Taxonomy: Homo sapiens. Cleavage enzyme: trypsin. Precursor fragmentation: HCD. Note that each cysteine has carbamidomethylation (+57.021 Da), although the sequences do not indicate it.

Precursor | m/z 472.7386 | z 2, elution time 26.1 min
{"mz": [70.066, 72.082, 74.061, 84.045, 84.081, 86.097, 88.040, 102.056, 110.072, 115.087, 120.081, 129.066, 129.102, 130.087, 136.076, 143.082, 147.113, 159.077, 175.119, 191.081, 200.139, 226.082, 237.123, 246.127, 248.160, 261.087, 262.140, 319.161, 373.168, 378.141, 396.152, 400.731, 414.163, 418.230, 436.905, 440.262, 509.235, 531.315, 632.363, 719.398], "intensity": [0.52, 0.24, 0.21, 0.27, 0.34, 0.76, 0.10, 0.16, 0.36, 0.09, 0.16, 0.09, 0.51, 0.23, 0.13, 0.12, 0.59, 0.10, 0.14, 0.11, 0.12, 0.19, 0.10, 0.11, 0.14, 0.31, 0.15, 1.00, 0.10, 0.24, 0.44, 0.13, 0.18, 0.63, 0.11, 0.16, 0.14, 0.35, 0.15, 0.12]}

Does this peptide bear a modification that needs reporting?
Yes. Reportable: cyclisation to pyroglutamate on the N-terminus.

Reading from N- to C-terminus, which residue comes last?
K (lysine).

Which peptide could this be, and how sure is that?
1. [Gln->pyro-Glu]-QNSTLVGDK (high, 99%)

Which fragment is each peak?
y(3) (319.161), imm(L/I) (86.097), y(4) (418.230), y(1) (147.113), y(1)-H2O (129.102), b(4)-H2O (396.152), y(5) (531.315), imm(K-NH3) (84.081), a(1) (84.045), imm(V) (72.082), y(1)-NH3 (130.087), imm(T) (74.061), b(2) (226.082), b(4) (414.163), y(6) (632.363), y(2) (262.140), b(5)-H2O (509.235), y(7) (719.398), imm(D) (88.040)

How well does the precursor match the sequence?
Taking 472.7378 as the calculated m/z, the error equals +1.7 ppm.

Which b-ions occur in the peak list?
b2 and b4.

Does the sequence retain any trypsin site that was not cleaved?
No missed cleavages.